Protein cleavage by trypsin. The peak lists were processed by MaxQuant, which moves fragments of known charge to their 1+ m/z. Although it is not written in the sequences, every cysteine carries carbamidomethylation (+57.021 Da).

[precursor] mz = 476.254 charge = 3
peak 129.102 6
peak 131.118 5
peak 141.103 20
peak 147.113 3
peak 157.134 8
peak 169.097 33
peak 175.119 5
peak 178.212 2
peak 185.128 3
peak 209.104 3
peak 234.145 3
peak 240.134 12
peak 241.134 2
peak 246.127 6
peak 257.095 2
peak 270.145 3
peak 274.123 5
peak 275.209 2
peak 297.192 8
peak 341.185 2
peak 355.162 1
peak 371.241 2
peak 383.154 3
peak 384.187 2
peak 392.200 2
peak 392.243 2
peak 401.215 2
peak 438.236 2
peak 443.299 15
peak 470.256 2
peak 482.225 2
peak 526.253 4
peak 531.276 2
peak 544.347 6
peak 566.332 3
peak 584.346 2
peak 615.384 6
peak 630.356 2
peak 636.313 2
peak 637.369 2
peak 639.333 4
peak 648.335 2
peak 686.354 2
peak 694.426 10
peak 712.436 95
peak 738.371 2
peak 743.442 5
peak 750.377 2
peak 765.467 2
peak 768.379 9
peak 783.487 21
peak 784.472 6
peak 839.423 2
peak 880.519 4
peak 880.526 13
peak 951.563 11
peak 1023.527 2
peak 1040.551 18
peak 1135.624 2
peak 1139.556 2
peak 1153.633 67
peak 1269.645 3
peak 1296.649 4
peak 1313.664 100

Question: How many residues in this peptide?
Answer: Residues: 12.

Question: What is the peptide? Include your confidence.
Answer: ICLTRPPSTPER, probability 0.99

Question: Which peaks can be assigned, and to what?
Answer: y1 (175.12), a2 (246.13), b2 (274.12), int LTR (371.24), y3-17 (384.19), y7^2 (392.20), y3 (401.22), y8^2 (470.26), y11-18^2 (648.34), y6 (686.35), y9-17 (1023.53), y9 (1040.55), y10-18 (1135.62), y10 (1153.63), y11-17 (1296.65), y11 (1313.66)

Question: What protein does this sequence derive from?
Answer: Venom dipeptidyl peptidase 4 (LOC118273300, A0A9R0DQR8, Spodoptera frugiperda), residues 97 to 108 (not unique: other genes encoding it, 2).

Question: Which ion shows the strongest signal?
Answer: m/z 1313.664 is labelled y11, which refers to the last 11 residues (CLTRPPSTPER), charge 1+.

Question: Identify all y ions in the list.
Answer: y1, y3, y6, y7, y8, y9, y10 and y11.

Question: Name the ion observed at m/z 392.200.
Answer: The identity of the m/z 392.200 peak is y7^2: the last 7 residues (PPSTPER), charge 2+.